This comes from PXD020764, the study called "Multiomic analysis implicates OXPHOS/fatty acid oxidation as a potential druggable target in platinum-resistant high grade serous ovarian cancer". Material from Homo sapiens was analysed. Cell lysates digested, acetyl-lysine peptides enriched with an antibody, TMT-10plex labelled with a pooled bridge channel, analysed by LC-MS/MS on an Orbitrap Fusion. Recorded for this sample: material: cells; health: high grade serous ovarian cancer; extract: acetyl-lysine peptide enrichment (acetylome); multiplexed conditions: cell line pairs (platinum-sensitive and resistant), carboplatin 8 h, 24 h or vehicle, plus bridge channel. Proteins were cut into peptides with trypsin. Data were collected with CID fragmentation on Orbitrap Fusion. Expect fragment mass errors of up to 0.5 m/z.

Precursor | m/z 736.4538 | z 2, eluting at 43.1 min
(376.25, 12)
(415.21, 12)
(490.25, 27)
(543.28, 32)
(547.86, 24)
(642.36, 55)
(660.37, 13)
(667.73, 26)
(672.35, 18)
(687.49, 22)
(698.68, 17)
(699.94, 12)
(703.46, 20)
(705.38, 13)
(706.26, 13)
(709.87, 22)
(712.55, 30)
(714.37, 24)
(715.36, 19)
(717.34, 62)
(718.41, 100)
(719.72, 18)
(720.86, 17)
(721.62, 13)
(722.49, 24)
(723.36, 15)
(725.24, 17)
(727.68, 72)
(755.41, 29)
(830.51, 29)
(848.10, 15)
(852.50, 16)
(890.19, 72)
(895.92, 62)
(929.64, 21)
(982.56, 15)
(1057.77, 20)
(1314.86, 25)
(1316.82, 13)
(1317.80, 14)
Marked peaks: 727.68 = p-H2O^2, 717.34 = y5, 642.36 = b5, 543.28 = b4, 755.41 = b6, 830.51 = y6, 490.25 = y3, 929.64 = y7, 1057.77 = y9, 982.56 = b8, 660.37 = y4, 415.21 = b2, 376.25 = y1
Proposed sequence: [TMT6plex]-NAGAVIGK[Acetyl]GGK[TMT6plex] (near certain)
Modifications: a TMT 6/10/11-plex tag on the N-terminus, acetylation on K8 and a TMT 6/10/11-plex tag on K11
Molecular formula: C59[13C]8H116N16[15N]2O18
Theoretical neutral mass: 1470.8924 Da
Precursor error: +0.4 ppm
Source protein: Heterogeneous nuclear ribonucleoprotein K (HNRNPK, P61978)
Protein positions: 53-63
Taxon: Homo sapiens
Precursor neutral mass: 1470.893 Da